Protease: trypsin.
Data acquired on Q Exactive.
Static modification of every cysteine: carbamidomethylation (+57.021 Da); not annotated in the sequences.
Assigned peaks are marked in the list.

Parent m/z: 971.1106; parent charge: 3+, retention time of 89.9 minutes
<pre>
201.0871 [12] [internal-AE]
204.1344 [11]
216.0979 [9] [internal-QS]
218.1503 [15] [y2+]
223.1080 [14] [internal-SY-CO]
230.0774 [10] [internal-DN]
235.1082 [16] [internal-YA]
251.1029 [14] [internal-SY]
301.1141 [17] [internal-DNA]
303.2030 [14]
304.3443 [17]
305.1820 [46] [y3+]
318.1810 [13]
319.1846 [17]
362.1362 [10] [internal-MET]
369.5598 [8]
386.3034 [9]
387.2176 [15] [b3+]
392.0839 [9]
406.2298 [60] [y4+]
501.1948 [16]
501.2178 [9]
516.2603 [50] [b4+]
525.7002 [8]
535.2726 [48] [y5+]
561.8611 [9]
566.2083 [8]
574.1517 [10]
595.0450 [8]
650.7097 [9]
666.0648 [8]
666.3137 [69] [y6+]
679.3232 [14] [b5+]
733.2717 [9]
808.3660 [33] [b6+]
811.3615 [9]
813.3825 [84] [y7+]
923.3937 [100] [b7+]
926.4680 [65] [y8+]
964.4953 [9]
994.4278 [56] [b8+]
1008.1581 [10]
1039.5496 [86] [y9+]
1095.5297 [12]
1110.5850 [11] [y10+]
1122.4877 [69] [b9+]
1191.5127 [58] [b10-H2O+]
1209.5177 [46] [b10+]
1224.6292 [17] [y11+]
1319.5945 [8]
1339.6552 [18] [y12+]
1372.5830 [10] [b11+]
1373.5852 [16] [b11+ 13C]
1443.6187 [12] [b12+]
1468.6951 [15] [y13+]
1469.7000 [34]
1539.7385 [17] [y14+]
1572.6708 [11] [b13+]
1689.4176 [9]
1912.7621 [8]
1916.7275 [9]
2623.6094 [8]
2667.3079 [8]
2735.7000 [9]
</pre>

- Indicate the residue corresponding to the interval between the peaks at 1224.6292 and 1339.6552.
  The gap amounts to 115.0260; the matching residue is aspartate (D) at residue mass 115.0269.

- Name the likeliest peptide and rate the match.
  RMVEYEDAQSYAEDNALLFMETSAK [almost certain, 99%]

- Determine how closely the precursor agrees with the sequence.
  Computed m/z 971.1090, giving +1.6 ppm error.

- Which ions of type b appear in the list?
  b3, b4, b5, b6, b7, b8, b9, b10, b11, b12 and b13.

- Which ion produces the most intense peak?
  mz=923.3937; ion=b7+; description=the first 7 residues (RMVEYED), charge 1+